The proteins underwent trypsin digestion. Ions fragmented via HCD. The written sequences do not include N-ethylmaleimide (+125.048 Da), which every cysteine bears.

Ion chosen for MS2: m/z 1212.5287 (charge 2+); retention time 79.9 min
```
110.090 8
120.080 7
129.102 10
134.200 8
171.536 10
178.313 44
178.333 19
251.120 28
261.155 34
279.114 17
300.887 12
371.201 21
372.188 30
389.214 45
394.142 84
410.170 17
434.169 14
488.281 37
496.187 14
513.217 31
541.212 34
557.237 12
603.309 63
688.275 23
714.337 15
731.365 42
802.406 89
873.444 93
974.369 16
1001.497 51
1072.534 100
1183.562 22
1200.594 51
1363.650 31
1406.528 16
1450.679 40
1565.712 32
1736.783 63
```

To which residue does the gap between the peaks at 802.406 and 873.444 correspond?
Delta = 71.038; match: alanine (A) (residue mass 71.037).

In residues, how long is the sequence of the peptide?
The peptide is 21 residues long.

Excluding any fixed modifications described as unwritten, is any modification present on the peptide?
No reportable modification.

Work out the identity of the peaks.
y2 261.155
y3 389.214
y4 488.281
y5 603.309
y6 731.365
y7 802.406
y8 873.444
y9 1001.497
y10 1072.534
y11 1200.594
y12 1363.650
y13 1450.679
y14 1565.712
y16 1736.783
b2 279.114
b3 394.142
b4 541.212
b5 688.275
b8 974.369
y1-H2O 129.102
y3-H2O 371.201
y3-NH3 372.188
y6-NH3 714.337
y11-NH3 1183.562
b12-NH3 1406.528
a2 251.120
a4 513.217
internal FDF 410.170
internal FGND 434.169
internal FDFF 557.237
immonium F 120.080

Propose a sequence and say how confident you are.
  MFDFFGNDSYQAQAAQDVQNK [99%]

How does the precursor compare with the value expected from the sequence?
We calculate m/z 1212.5317, so the error is -2.5 ppm.